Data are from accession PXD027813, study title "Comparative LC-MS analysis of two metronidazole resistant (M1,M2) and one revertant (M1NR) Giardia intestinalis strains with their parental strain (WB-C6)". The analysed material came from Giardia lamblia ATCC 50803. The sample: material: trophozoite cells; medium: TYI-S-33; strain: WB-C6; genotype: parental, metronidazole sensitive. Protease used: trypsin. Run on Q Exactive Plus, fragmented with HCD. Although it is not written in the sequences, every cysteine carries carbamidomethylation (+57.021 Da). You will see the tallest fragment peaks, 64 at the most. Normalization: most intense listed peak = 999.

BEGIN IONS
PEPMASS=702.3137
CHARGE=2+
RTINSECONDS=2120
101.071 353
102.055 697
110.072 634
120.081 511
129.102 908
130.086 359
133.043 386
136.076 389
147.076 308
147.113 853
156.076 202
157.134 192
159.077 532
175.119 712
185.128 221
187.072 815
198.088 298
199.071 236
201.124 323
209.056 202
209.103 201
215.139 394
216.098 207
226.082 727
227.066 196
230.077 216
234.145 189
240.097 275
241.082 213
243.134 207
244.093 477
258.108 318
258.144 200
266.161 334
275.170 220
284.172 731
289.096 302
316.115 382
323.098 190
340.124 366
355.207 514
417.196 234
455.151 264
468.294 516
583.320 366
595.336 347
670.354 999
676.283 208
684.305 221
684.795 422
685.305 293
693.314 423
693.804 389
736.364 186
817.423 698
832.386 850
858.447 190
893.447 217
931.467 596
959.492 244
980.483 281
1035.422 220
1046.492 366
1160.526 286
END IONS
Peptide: ENNDNFSDLAHK (confident)
Calculated mass: 1402.6113 Da
Matched intensity: 53%
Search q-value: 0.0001
Protein match: Delta giardin (GL50803_0086676, A0A644FAT1)
Location: 96-107
Measured neutral mass: 1402.613 Da
Residues whose order the peaks leave open: E1-N2
Annotation: 147.113 [y1], 284.172 [y2], 355.207 [y3], 468.294 [y4], 583.320 [y5], 670.354 [y6], 817.423 [y7], 931.467 [y8], 1046.492 [y9], 1160.526 [y10], 244.093 [b2], 129.102 [y1-H2O], 130.086 [y1-NH3], 266.161 [y2-H2O], 226.082 [b2-H2O], 227.066 [b2-NH3], 340.124 [b3-H2O], 455.151 [b4-H2O], 102.055 [a1], 216.098 [a2], 693.314 [parent-H2O^2], 693.804 [parent-NH3^2], 157.134 [internal LA-CO], 185.128 [internal LA], 209.103 [internal AH], 230.077 [internal ND], 110.072 [H immonium], 120.081 [F immonium]